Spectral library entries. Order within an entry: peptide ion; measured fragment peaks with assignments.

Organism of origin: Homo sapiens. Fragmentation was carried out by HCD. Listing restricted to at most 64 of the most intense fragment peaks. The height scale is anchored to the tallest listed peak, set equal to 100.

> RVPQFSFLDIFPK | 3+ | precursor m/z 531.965
1617.225 (4)
1090.572 (4) = b9
966.530 (10) = y8
879.497 (21) = y7
862.457 (14) = b7
845.433 (3) = b7-NH3
834.460 (11) = a7
756.953 (3)
732.426 (24) = y6
715.388 (19) = b6
706.447 (3)
697.379 (15) = b6-H2O
687.395 (3) = a6
628.355 (21) = b5
619.344 (24) = y5
600.357 (16) = a5
504.319 (14) = y4
489.275 (3) = int FLDI
481.288 (90) = b4
461.273 (4)
453.293 (14) = a4
408.729 (8)
391.233 (25) = y3
376.185 (13) = int FLD
370.255 (22)
358.199 (3) = b6 2+
349.193 (10) = b6-H2O 2+
342.203 (4) = int LDI
340.679 (2)
261.160 (2) = int FL
256.177 (23) = b2
244.165 (55) = y2
241.148 (9) = b4 2+
235.108 (5) = int FS
233.164 (4) = int FL-CO
229.118 (4) = int LD
228.181 (3) = a2
227.151 (6)
226.155 (4) = y2-H2O
226.119 (2) = int PQ
217.098 (3) = int FS-H2O
207.113 (15) = int FS-CO
177.119 (3) = b3 2+
160.042 (1)
149.023 (6)
147.113 (5) = y1
141.790 (1)
129.103 (4) = y1-H2O
120.081 (100) = b2-NH3 2+
Posterior probability: 99%

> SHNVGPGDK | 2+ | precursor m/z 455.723
732.236 (4)
695.324 (8)
686.347 (45) = y7
681.787 (2)
669.321 (5) = y7-NH3
600.782 (2)
572.304 (16) = y6
535.289 (3)
495.234 (3) = b5
477.219 (2) = b5-H2O
473.235 (39) = y5
447.209 (9) = p-NH3 2+
446.717 (4) = p-H2O 2+
438.204 (16)
429.196 (5)
417.689 (9)
416.214 (23) = y4
412.205 (33) = y8 2+
369.251 (3)
359.265 (3)
345.143 (2)
339.141 (20) = b3
327.129 (13) = int GPGD
319.164 (3) = y3
304.178 (2)
270.108 (3) = int PGD
262.140 (3) = y2
250.186 (4)
240.514 (2)
225.098 (100) = b2
224.112 (3)
216.098 (8)
208.072 (21)
207.087 (2) = b2-H2O
197.119 (2)
197.104 (16) = a2
195.088 (10)
194.748 (2)
167.093 (5)
166.061 (5)
157.096 (3) = int VG
147.113 (25) = y1
135.122 (8)
135.009 (2)
130.086 (16) = y1-NH3
129.102 (25) = y1-H2O
124.548 (2)
114.333 (2)
110.071 (21) = immonium H
105.066 (8)
101.071 (3)
88.040 (2) = immonium D
86.097 (3)
84.081 (14) = immonium K-NH3
74.061 (3)
72.081 (9) = immonium V
70.066 (4) = immonium P
68.124 (6)
68.121 (10)
68.118 (9)
68.115 (17)
68.110 (19)
68.106 (13)
68.103 (8)
Posterior probability: 99%

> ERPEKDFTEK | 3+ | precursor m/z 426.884
866.401 (5)
767.398 (7) = y6
755.374 (16) = b6
737.365 (8) = b6-H2O
641.338 (9)
640.317 (28)
639.303 (74) = y5
621.291 (8) = y5-H2O
575.777 (16)
566.772 (15) = b9 2+
557.767 (11) = b9-H2O 2+
543.768 (7)
529.276 (22)
524.275 (51) = y4
512.250 (55) = b4
511.255 (9)
506.265 (9) = y4-H2O
497.251 (12) = y8 2+
494.240 (29) = b4-H2O
493.248 (12) = b8-H2O 2+
488.252 (10)
484.253 (25) = a4
479.745 (7)
479.246 (6)
470.231 (6) = int PEKD
466.242 (10)
451.725 (9) = b7 2+
442.719 (5) = b7-H2O 2+
437.728 (10)
420.881 (69) = p-H2O 3+
415.211 (11)
414.877 (6)
384.204 (16) = y6 2+
383.870 (15) = y9 3+
383.206 (8) = b3
378.191 (34) = b6 2+
377.206 (44) = y3
369.185 (37) = b6-H2O 2+
365.195 (8) = b3-H2O
360.679 (6)
360.185 (9)
355.201 (7) = int PEK
346.143 (10)
337.190 (9) = int PEK-H2O
302.666 (19)
286.153 (39) = b2
276.157 (19) = y2
269.125 (42) = b2-NH3
268.142 (33) = b2-H2O
263.105 (8) = int DF
258.147 (23) = y2-H2O
254.163 (5) = int RP
251.115 (6)
240.134 (18)
235.109 (24) = int DF-CO
231.115 (5)
231.095 (6)
227.104 (12) = int PE
199.109 (9) = int PE-CO
195.114 (6)
147.114 (42) = y1
130.087 (41) = y1-NH3
129.103 (100) = y1-H2O
120.082 (31) = immonium F
Posterior probability: 99%